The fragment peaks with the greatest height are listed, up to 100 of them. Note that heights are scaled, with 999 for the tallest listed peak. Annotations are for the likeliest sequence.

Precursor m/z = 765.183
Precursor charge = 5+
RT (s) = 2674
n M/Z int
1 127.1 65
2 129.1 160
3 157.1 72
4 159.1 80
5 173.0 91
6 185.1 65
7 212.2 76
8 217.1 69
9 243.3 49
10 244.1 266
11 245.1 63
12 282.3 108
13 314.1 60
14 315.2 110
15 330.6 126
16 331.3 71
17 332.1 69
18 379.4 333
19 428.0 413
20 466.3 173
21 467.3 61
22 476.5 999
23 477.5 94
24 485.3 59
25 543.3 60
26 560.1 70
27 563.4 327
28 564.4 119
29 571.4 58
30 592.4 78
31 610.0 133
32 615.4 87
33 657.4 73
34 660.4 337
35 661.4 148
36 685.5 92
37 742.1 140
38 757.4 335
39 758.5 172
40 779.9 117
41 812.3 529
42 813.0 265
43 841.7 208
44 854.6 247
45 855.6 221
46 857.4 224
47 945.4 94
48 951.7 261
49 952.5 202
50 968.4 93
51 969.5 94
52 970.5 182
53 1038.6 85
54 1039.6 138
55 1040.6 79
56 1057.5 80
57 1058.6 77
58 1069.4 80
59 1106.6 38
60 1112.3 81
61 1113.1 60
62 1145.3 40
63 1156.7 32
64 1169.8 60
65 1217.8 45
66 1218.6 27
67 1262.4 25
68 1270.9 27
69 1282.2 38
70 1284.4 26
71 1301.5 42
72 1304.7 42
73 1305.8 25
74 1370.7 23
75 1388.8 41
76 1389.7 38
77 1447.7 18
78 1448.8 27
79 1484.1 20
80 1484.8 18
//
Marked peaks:
  185.1 y3++
  466.3 y4+
  563.4 y5+
  282.3 y5++
  660.4 y6+
  757.4 y7+
  379.4 y7++
  854.6 y8+
  428.0 y8++
  476.5 y9++
  1038.6 y10+
  1112.3 y21++
  742.1 y21+++
  779.9 y22+++
  1217.8 y23++
  812.3 y23+++
  173.0 b2+
  244.1 b3+
  315.2 b4+
  615.4 b7+
  857.4 b9+
  970.5 b10+
  1057.5 b11+
  1301.5 b13+
  1388.8 b14+
  157.1 y1-H2O+
  1039.6 b11-H2O+
  1370.7 b14-H2O+
  951.7 y9+ or y27+++
  467.3 y4+ M+1
  564.4 y5+ M+1
  661.4 y6+ M+1
  758.5 y7+ M+1
  1389.7 b14+ M+1
Leading candidate: GDAAGDKLELSEDSPNSEQELDKIGGKSPPPPPPPPR
Match confidence: almost certain, 99%
Mods: none
Intensity explained: 65%
Cleavages seen: 19 of 36
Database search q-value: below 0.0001
Observed mass: 3820.879 Da
Order not fixed by the main ion series: G1-D2, G5-K7, L8-E9, E12-D13, S17-K27, P35-R37

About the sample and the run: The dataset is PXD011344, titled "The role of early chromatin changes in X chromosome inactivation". The sample was taken from Mus musculus. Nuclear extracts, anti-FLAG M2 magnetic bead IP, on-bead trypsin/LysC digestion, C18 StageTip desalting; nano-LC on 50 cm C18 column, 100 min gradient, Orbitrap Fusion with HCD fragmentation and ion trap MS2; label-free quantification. The sample: strain: TX1072 female embryonic stem cell line or derived clone; material: embryonic stem cell nuclear extract; extract: anti-FLAG immunoprecipitation, on-bead digest. The enzyme used for digestion was trypsin. Measured on Orbitrap Fusion (HCD). Fragments were measured at unit resolution, so match them within 0.5 m/z.